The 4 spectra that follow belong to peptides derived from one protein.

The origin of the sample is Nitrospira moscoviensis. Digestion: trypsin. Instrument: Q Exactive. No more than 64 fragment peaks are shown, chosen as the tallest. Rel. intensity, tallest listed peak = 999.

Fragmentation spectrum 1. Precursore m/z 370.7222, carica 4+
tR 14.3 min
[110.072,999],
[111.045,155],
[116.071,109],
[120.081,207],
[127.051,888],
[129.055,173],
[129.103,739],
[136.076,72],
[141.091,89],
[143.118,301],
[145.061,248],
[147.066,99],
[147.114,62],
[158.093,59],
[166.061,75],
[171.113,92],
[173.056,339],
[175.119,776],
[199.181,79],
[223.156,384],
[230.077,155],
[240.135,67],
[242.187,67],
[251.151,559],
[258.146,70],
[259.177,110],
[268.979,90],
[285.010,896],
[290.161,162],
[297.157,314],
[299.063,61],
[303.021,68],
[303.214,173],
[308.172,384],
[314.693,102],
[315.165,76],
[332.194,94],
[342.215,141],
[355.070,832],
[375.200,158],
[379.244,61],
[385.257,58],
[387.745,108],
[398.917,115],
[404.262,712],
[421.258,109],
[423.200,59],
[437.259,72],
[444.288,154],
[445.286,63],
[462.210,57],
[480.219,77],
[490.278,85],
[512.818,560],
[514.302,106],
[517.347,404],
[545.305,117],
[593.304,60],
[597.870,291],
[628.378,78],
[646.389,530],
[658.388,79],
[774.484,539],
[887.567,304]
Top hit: IGDGIHLKEITKR (confident)
Matched peaks: y1 at 175.119, y2 at 303.214, y3 at 404.262, y4 at 517.347, y4^2+ at 259.177, y5 at 646.389, y6 at 774.484, y6^2+ at 387.745, y7 at 887.567, y7^2+ at 444.288, y8^2+ at 512.818, y8^3+ at 342.215, y10^2+ at 597.870, y10^3+ at 398.917, y11^3+ at 437.259, b2 at 171.113, b6 at 593.304, b6^2+ at 297.157, y1-NH3 at 158.093, y5-H2O at 628.378, y5-H2O^2+ at 314.693, a2 at 143.118, a3 at 258.146, internal-GD-CO at 145.061, internal-GD at 173.056, internal-IH-CO at 223.156, internal-GDG at 230.077, internal-LK at 242.187, internal-IH at 251.151, internal-GIH at 308.172, internal-HLK at 379.244, internal-GIHL at 421.258, internal-DGIH at 423.200, imm. H at 110.072

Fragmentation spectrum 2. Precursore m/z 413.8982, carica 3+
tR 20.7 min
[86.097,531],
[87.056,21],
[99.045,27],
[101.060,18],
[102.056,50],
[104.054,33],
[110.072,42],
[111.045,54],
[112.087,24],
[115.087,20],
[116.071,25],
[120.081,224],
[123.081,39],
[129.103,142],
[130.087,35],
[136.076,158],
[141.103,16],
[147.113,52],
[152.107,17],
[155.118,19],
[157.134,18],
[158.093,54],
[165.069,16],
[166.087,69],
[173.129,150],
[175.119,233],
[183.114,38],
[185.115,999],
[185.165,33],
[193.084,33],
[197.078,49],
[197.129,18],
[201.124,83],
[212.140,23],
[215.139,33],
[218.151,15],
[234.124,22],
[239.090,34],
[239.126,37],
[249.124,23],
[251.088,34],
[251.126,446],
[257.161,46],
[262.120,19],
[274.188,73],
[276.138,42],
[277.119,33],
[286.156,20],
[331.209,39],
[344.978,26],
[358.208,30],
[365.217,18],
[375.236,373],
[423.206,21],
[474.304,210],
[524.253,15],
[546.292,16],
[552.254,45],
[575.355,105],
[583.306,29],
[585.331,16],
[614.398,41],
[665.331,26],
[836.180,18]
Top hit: M[Oxidation]KFELTVTVR (confident)
Matched peaks: y1 at 175.119, y2 at 274.188, y3 at 375.236, y4 at 474.304, y5 at 575.355, b2 at 276.138, b3 at 423.206, b4 at 552.254, b5 at 665.331, y1-NH3 at 158.093, y2-NH3 at 257.161, y3-NH3 at 358.208, b2-CH4SO at 212.140, a4 at 524.253, imm. L/I at 86.097, imm. E at 102.056, imm. M at 104.054, imm. R-NH3 at 112.087, imm. F at 120.081

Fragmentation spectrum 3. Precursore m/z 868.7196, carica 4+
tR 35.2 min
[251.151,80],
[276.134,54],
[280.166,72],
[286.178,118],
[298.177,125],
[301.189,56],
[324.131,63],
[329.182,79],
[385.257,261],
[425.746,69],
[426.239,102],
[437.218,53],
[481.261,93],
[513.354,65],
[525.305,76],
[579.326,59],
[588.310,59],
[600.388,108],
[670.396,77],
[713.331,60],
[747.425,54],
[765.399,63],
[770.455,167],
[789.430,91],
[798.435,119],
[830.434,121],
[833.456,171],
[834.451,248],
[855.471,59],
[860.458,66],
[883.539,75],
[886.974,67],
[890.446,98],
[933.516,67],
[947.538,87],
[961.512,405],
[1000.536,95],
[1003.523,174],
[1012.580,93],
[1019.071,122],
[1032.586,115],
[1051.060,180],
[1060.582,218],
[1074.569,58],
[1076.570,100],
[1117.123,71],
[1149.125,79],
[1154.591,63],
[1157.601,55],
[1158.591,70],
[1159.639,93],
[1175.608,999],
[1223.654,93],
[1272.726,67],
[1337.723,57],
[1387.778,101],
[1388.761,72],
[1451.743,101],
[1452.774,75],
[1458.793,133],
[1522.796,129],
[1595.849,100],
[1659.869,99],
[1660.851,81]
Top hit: TALLRDYQVDPVTGAVLHADLFEISM[Oxidation]SKPIR (confident)
Matched peaks: y3 at 385.257, y4 at 513.354, y5 at 600.388, y6 at 747.425, y7 at 834.451, y8 at 947.538, y9 at 1076.570, y10 at 1223.654, y12 at 1451.743, y13 at 1522.796, y14 at 1659.869, y14^2+ at 830.434, y15^2+ at 886.974, y18^2+ at 1000.536, y19^2+ at 1051.060, y21^2+ at 1149.125, b3 at 286.178, b6 at 670.396, b7 at 833.456, b8 at 961.512, b8^2+ at 481.261, b9 at 1060.582, b10 at 1175.608, b10^2+ at 588.310, b14^2+ at 765.399, y7-CH4SO at 770.455, y8-CH4SO at 883.539, y9-CH4SO at 1012.580, y13-CH4SO at 1458.793, y14-CH4SO^2+ at 798.435, y19-CH4SO^2+ at 1019.071, y21-CH4SO^2+ at 1117.123, b10-H2O at 1157.601, b10-NH3 at 1158.591, a8 at 933.516, a9 at 1032.586, internal-LH at 251.151, internal-PVT-H2O at 280.166, internal-PVT at 298.177, internal-HAD at 324.131, internal-VTGA at 329.182, internal-PVTGA at 426.239, internal-LHAD at 437.218, internal-PVTGAV at 525.305

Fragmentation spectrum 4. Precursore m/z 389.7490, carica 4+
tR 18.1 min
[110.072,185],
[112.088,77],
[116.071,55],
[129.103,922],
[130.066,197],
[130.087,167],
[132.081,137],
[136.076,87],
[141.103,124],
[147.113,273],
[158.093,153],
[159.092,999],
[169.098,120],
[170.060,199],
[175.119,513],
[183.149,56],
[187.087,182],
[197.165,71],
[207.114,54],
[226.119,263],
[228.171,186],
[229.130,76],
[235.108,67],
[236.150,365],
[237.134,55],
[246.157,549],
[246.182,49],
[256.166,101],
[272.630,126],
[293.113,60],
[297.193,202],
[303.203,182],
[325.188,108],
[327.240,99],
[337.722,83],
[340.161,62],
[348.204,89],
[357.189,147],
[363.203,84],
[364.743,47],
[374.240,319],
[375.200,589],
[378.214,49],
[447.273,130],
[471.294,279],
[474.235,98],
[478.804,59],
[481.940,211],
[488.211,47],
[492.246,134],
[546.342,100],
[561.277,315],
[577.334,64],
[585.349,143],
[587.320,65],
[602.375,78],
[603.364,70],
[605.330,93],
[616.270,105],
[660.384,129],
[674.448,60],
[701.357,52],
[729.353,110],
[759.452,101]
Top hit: VKVPIHVVGGVPAGVK (confident)
Matched peaks: y1 at 147.113, y2 at 246.182, y3 at 303.203, y4 at 374.240, y5 at 471.294, y5^2+ at 236.150, b2 at 228.171, b3 at 327.240, b6^2+ at 337.722, y1-H2O at 129.103, y1-NH3 at 130.087, internal-PAG at 226.119, internal-VVG at 256.166, internal-GVPA at 325.188, internal-PIH at 348.204, internal-VPIH at 447.273, internal-PIHVV at 546.342, internal-PIHVVG at 603.364, imm. H at 110.072
Probably mixed in: KAYELWEAR (3+), giving y1 at 175.119, y2 at 246.157, b3 at 363.203, y3 at 375.200, b4 at 492.246, y4 at 561.277, b5 at 605.330

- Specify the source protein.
  Large ribosomal subunit protein bL25 (rplY, A0A0K2G7Z5).

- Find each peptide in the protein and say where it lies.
  MKFELTVTVR (1-10), TALLRDYQVDPVTGAVLHADLFEISMSKPIR (75-105), VKVPIHVVGGVPAGVK (106-121), IGDGIHLKEITKR (155-167).

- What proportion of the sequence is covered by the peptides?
  Covered residues: 70/260 (27%).